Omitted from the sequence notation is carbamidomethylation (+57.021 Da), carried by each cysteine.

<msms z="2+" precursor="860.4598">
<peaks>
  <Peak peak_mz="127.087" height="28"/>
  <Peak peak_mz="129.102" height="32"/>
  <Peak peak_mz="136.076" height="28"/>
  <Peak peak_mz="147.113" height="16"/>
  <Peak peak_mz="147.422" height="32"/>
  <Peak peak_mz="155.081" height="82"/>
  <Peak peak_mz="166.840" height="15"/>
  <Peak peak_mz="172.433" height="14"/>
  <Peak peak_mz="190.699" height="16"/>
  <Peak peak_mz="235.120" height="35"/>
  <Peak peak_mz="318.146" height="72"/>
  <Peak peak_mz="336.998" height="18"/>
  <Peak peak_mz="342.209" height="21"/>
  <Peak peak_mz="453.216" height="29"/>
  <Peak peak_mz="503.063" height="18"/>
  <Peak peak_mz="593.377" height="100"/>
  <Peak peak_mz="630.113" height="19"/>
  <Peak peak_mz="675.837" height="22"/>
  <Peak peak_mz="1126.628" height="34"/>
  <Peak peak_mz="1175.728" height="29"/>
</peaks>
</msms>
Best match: GPYYLTM[Oxidation]LATPHLVK
Est. probability: 0.90
PTMs: oxidation on M7
Chemical formula: C81H126N18O21S
Monoisotopic mass: 1718.9066 Da
Explained intensity: 65%
Protein match: Uncharacterized protein LOC113500651 (LOC113500651, A0A7E5WA12)
Protein's organism: Trichoplusia ni
Precursor neutral mass: 1718.905 Da
Residues the ladder does not order: G1-P2, Y4-L5, T6-T10, P11-V14
Annotated peaks: 127.087 (a2) | 129.102 (y1-H2O) | 136.076 (imm(Y)) | 147.113 (y1) | 155.081 (b2) | 235.120 (internal-PH) | 318.146 (b3) | 593.377 (y5) | 1126.628 (y10)

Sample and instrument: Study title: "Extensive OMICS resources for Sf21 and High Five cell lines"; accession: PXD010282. Species in the dataset: Spodoptera frugiperda and Trichoplusia ni. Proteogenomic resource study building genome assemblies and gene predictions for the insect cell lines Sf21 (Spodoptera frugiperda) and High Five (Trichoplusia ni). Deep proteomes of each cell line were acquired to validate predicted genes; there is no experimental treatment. Recorded for this sample: strain: High Five; material: cells; extract: tryptic peptides, high pH reversed-phase prefractionated; method: MaxQuant Andromeda peak list, HCD FTMS. Protease: trypsin. The peak lists were processed by MaxQuant, which moves fragments of known charge to their 1+ m/z.